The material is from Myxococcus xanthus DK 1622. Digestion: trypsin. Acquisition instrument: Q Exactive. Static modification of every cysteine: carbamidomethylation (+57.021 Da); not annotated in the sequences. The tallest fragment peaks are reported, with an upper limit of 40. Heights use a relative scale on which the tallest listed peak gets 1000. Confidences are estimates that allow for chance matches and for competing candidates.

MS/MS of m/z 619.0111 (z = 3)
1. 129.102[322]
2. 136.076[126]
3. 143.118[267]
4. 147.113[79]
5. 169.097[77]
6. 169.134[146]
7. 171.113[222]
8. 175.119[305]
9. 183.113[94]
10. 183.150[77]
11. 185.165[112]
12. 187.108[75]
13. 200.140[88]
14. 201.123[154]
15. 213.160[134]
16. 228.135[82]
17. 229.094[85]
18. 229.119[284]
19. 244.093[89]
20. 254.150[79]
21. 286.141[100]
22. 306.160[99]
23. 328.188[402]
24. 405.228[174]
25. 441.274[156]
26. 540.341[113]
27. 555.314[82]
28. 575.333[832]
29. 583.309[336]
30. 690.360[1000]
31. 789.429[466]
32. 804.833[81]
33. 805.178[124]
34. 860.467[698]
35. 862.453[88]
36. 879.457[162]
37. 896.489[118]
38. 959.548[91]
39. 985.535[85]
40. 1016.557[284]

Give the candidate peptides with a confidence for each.
LDVLVNNAGVAVDGLVMR
Certainty: 99%
Other candidates: -

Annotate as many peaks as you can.
y6 at 690.36, y5 at 575.33, y8 at 860.47, y7 at 789.43, b3 at 328.19, y1 at 175.12, y10 at 1016.56, b2 at 229.12, VA-CO internal at 143.12, VA internal at 171.11, y3 at 405.23, b9-NH3 at 879.46, b4 at 441.27, a2 at 201.12, VL internal at 213.16, b9 at 896.49, b5 at 540.34, VL-CO internal at 185.17, AVD internal at 286.14, y2 at 306.16, NN internal at 229.09, AGV internal at 228.14